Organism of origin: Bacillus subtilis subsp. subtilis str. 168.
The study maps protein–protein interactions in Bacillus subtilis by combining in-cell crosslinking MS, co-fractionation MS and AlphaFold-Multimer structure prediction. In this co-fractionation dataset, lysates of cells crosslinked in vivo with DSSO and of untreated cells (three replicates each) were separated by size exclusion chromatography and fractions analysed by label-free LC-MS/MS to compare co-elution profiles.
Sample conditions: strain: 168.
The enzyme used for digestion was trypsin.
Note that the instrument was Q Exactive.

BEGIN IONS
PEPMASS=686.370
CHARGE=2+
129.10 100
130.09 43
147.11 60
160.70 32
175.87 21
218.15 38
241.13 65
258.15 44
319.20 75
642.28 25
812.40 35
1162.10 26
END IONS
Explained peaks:
147.11	y(1) +K
218.15	y(2) +A
319.20	y(3) +T
258.15	b(2) +TR
812.40	b(8)
129.10	y(1)-H2O
130.09	y(1)-NH3
241.13	b(2)-NH3
Best candidate: TRPQGSGQQLTAK
Probability correct: 90%
Theoretical neutral mass: 1370.7266 Da; Intensity explained: 81%; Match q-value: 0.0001; Protein: Coproporphyrinogen III oxidase (cgoX, P32397); Neutral mass: 1370.725 Da